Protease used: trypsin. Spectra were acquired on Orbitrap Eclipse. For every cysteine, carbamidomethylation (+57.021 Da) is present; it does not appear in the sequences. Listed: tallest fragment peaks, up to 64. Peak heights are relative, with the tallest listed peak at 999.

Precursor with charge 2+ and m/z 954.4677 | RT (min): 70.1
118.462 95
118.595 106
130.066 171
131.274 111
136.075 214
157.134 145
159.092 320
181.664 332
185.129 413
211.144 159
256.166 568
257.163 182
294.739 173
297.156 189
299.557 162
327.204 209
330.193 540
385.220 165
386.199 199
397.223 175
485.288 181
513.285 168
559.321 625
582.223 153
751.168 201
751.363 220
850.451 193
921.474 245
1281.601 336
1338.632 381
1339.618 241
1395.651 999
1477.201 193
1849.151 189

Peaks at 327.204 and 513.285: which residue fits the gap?
For a gap of 186.081, the match is tryptophan (W), with residue mass 186.079.

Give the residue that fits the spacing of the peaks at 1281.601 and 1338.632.
Subtraction gives 57.031, which matches the residue mass of glycine (G) (57.021).

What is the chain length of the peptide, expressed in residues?
A total of 19 residues.

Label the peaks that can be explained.
y5+ (559.321), y7+ +YQ (850.451), y8+ +A (921.474), y12+ (1281.601), y13+ +G (1338.632), y14+ +G (1395.651), b2+ +LA (185.129), b3+ +A (256.166), b4+ +A (327.204), b5+ +W (513.285), y2-H2O+ (257.163), y3-H2O+ (385.220), y3-NH3+ (386.199), a2+ (157.134), a5+ (485.288), imm. Y (136.075), imm. W (159.092)

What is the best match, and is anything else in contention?
LAAAWGGSGSEAYQGVQQK, secure

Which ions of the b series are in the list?
b2, b3, b4 and b5.